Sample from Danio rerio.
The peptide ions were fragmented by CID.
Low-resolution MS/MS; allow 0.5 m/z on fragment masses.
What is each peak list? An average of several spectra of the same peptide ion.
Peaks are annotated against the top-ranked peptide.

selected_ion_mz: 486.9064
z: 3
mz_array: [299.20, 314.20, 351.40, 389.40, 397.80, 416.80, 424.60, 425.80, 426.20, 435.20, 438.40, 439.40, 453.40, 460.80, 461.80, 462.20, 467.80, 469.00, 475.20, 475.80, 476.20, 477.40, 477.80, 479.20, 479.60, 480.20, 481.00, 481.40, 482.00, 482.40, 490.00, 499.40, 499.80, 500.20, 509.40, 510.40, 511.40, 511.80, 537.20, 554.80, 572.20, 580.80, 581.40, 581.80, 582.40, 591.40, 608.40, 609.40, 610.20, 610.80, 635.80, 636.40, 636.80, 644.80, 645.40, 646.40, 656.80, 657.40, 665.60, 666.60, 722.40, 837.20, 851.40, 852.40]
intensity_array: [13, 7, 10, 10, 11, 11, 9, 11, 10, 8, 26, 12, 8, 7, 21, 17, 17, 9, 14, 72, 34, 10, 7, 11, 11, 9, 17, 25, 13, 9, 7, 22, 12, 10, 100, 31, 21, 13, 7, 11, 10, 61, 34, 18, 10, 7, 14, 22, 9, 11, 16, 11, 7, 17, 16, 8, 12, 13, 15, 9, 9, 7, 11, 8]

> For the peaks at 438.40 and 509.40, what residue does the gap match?
Gap: 71.00 | Match: alanine (A) | Residue mass: 71.04

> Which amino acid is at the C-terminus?
It is lysine (K).

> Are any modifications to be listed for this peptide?
Yes. To report: oxidation on M5.

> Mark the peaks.
y3 (351.40), y4 (438.40), y5 (509.40), y6 (608.40), y8 (722.40), y9^2 (425.80), y10^2 (499.40), y11^2 (580.80), y12^2 (644.80), b3 (299.20), b4 (462.20), b5 (609.40), b7^2 (397.80), b8 (851.40), b9^2 (475.80), b11^2 (554.80), b13^2 (656.80), y5+i (510.40), b8+i (852.40)

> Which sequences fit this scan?
GLQYM[Oxidation]QGGVASGFK
Probability correct: 99%
Could also be: nothing close